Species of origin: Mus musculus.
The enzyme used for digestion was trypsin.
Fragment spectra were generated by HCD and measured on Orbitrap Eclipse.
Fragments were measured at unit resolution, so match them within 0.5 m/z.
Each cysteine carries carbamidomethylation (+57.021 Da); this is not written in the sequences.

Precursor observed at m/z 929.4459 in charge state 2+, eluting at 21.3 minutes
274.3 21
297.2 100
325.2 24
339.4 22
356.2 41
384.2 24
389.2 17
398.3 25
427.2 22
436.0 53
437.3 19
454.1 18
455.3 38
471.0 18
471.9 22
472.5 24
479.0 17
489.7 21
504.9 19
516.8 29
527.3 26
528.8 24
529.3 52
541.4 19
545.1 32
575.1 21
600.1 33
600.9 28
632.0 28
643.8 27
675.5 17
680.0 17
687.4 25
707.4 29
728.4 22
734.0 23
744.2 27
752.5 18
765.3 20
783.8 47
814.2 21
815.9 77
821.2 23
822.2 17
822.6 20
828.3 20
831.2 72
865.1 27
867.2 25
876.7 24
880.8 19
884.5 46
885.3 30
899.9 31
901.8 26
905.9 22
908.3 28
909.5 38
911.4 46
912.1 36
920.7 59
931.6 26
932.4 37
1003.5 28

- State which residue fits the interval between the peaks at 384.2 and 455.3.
  The residue matching the gap of 71.1 is alanine (A), residue mass 71.0.

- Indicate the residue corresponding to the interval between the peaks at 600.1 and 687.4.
  Measured gap 87.3 versus residue mass 87.0: a match to serine (S).

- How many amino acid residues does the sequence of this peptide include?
  Peptide length = 20 residues.

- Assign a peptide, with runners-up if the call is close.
  PAQSASSPEATSGSAGPVEK - almost certain

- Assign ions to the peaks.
  b(3) = 297.2 | a(4) = 356.2 | b(4) = 384.2 | a(5) = 427.2 | b(5)-18 = 437.3 | b(5) = 455.3 | y(5) = 529.3 | y(6) = 600.1 | y(7) = 687.4 | y(8) = 744.2 | y(9) = 831.2 | b(10)-18 = 908.3 | precursor-18^2+ = 920.7 | y(10) = 932.4 | y(11) = 1003.5

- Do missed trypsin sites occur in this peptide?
  None.